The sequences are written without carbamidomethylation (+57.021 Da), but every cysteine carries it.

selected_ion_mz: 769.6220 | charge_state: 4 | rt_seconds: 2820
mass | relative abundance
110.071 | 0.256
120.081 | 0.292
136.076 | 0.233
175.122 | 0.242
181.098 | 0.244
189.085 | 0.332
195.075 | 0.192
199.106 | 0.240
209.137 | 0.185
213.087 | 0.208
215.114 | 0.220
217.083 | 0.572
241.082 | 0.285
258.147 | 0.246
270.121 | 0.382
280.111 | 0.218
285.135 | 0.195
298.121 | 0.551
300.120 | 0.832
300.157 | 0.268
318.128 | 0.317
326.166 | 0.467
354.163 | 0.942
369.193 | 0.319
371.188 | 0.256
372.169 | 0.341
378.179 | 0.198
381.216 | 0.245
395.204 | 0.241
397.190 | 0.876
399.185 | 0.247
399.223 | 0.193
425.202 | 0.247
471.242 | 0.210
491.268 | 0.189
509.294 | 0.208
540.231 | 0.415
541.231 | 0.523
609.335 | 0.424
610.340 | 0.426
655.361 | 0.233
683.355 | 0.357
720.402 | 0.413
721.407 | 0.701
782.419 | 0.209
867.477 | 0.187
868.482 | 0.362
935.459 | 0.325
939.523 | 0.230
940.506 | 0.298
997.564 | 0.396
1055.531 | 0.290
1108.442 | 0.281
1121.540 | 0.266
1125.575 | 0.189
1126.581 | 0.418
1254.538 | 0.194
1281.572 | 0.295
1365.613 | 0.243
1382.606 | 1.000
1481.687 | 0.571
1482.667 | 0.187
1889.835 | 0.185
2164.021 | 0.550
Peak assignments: 935.459 (y(7)), 1121.540 (y(9)), 1281.572 (y(10)), 1382.606 (y(11)), 1481.687 (y(12)), 2164.021 (y(18)), 298.121 (b(2)), 397.190 (b(3)), 258.147 (y(2)-NH3), 1365.613 (y(11)-NH3), 280.111 (b(2)-H2O), 270.121 (a(2)), 369.193 (a(3)), 372.169 (SFH internal), 399.223 (TVPT internal), 683.355 (PTISFH internal), 110.071 (imm. H), 120.081 (imm. F)
Best hit: [Gln->pyro-Glu]-QWVVSETVPTISFHVTCGENFRQDQK
Reliability: 90%
Modified residues: cyclisation to pyroglutamate on the N-terminus
Precursor error: +1.1 ppm
Taxon: Oryctolagus cuniculus
Observed mass: 3074.459 Da
Residues whose order the peaks leave open: Q1-W2, V4-V8, P9-H14, G18-E19, N20-K26

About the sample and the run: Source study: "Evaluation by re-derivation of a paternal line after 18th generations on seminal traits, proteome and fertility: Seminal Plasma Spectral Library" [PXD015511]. Sample organism: Oryctolagus cuniculus. Sample details: strain: paternal line R; material: seminal plasma; extract: 1D SDS-PAGE gel slices, in-gel trypsin digest. The protein sample was treated with trypsin for digestion. The mass spectrometer used for acquisition was TripleTOF 5600.